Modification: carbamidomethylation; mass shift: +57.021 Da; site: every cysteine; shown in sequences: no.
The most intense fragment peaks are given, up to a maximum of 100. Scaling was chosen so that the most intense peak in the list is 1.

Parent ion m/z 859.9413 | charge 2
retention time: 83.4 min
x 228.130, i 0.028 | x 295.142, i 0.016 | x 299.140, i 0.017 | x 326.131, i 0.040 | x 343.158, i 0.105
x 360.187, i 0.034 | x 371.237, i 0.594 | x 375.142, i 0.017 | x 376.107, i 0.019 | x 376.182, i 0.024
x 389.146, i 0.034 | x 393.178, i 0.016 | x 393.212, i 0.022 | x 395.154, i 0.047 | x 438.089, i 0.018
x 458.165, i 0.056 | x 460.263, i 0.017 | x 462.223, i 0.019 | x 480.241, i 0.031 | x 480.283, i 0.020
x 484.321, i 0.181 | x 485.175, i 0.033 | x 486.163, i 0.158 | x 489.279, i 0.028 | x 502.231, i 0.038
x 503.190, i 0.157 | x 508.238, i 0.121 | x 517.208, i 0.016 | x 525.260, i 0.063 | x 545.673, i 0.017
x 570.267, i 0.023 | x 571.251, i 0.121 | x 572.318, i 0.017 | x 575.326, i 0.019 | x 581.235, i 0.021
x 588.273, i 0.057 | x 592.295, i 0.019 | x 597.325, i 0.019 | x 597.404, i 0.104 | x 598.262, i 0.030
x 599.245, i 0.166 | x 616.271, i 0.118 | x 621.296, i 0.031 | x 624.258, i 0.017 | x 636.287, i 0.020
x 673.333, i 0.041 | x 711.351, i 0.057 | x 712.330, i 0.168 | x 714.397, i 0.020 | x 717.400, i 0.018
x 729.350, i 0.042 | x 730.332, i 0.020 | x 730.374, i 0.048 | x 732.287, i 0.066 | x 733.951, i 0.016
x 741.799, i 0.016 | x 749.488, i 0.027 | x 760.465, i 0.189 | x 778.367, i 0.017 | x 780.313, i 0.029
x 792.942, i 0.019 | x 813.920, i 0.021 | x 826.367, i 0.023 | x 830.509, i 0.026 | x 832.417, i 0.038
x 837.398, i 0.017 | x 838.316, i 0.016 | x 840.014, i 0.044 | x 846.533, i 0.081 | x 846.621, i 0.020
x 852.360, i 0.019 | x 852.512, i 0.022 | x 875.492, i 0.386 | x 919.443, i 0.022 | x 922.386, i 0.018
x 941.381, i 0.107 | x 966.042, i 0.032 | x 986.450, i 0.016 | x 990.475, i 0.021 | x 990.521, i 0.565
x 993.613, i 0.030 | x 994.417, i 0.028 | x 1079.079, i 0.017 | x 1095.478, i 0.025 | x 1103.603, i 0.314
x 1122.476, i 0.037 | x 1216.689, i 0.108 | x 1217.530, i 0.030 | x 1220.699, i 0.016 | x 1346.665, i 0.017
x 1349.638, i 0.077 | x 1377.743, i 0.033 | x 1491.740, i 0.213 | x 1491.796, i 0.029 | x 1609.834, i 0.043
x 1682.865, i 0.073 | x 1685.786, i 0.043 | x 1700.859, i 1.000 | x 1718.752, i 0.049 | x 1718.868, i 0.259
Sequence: QVDCLLDDYIIPVR
Confidence: almost certain, 99%
Precursor mass error: -1.7 ppm; Intensity explained: 56%; Cleavages seen: 10 of 13; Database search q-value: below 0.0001; Source protein: Kininogen 1 (kng1, A0A8C9YWN3); Location: 146-159; Observed mass: 1717.868 Da; Residues whose order the peaks leave open: Q1-V2, P12-R14
Peak annotations:
228.130,b_2
326.131,b_3-NH3
343.158,b_3
371.237,y_3
389.146,internal DCL
484.321,y_4
485.175,b_4-H2O
486.163,b_4-NH3
502.231,internal DCLL
503.190,b_4
588.273,a_5
597.404,y_5
598.262,b_5-H2O
599.245,b_5-NH3
616.271,b_5
711.351,b_6-H2O
712.330,b_6-NH3
729.350,b_6
760.465,y_6
826.367,b_7-H2O
875.492,y_7
990.521,y_8
1103.603,y_9
1122.476,b_9
1216.689,y_10
1217.530,b_10-H2O
1491.740,y_12
1718.868,precursor

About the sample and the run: Digestion of the proteins employed trypsin. These spectra were measured on timsTOF Pro.